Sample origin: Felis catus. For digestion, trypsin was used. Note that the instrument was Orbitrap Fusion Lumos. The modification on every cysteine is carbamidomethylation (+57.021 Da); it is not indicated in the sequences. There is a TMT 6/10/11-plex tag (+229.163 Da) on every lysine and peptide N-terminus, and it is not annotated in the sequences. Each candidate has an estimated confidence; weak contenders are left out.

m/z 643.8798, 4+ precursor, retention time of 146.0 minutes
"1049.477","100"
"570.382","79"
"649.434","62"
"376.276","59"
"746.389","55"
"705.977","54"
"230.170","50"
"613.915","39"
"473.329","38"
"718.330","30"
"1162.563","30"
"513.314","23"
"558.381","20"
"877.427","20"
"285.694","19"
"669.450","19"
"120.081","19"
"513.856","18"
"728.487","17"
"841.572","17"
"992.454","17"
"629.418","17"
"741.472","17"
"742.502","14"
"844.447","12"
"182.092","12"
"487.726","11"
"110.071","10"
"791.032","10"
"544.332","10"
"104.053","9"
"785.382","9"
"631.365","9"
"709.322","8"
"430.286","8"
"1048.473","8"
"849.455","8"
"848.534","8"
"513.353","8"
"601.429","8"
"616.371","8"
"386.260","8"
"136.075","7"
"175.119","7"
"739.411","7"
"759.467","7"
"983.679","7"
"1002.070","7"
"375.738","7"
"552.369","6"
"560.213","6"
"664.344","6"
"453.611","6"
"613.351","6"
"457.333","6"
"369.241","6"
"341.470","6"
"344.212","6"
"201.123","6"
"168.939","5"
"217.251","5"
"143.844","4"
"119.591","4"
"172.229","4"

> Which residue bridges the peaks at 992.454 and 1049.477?
With a residue mass of 57.021, glycine (G) matches the gap of 57.023.

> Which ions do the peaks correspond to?
376.276 → y1
473.329 → y2
570.382 → y3
285.694 → y3 2+
669.450 → y4
513.856 → y5 2+
613.915 → y7 2+
649.434 → y8 2+
705.977 → y9 2+
791.032 → y11 2+
430.286 → b2
544.332 → b3
631.365 → b4
746.389 → b5
877.427 → b6
992.454 → b7
1049.477 → b8
1162.563 → b9
1002.070 → b15 2+
552.369 → y3-H2O
613.351 → b4-H2O
201.123 → internal SL
457.333 → internal KV
558.381 → internal SLK
629.418 → internal ASLK
104.053 → Imm-M
230.170 → tag ion

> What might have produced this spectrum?
SLNSDMDGILASLKVPPK
Probability: 0.99

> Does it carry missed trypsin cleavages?
1: after K14.

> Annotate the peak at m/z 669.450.
The m/z 669.450 peak is y4, meaning the last 4 residues (VPPK), charge 1+.

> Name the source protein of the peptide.
enoyl-CoA hydratase (HADHA, A0ABI7XMS2), residues 647 to 664.